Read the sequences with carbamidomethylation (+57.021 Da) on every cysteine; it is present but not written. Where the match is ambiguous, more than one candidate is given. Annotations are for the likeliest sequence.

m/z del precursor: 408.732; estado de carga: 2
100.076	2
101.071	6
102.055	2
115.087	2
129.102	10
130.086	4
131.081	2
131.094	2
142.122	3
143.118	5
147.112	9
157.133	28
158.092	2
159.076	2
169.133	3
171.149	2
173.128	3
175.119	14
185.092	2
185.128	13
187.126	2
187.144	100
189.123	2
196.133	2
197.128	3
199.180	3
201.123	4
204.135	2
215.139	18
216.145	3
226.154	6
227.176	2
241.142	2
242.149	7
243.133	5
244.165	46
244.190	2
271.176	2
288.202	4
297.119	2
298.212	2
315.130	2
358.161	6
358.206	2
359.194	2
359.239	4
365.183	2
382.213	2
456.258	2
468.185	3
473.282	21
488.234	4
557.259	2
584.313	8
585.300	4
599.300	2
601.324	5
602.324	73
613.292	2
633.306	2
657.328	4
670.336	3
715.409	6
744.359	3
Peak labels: 175.119 is y1 +R; 288.202 is y2 +L; 359.239 is y3 +A; 473.282 is y4 +N; 602.324 is y5 +E; 715.409 is y6 +L; 358.206 is y6^2+; 215.139 is b2 +TL; 158.092 is y1-NH3; 271.176 is y2-NH3; 456.258 is y4-NH3; 584.313 is y5-H2O; 585.300 is y5-NH3; 197.128 is b2-H2O; 187.144 is a2; 157.133 is int(AL-CO); 185.128 is int(AL); 243.133 is int(LE); 297.119 is int(ENA-H2O); 315.130 is int(ENA); 102.055 is imm. E
Sequence: TLENALR (99%)
Modified residues: none; Calculated monoisotopic mass: 815.4501 Da; Explained intensity: 64%; Backbone bonds with an ion: 6 of 6; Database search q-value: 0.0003; Measured neutral mass: 815.449 Da; Stretches of unproven order: none

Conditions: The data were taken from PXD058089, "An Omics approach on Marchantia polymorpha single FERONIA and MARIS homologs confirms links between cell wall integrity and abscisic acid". The analysed material came from Marchantia polymorpha. The sample: run type: fraction series; material: thallus with rhizoids; pooled conditions: Tak-1, Tak-2, Mpfer-1, Mpmri-1; extract: strong cation exchange fractionation; fraction: SCX fraction 5. For digestion, trypsin was used. Spectra were recorded on Q Exactive Plus using HCD fragmentation.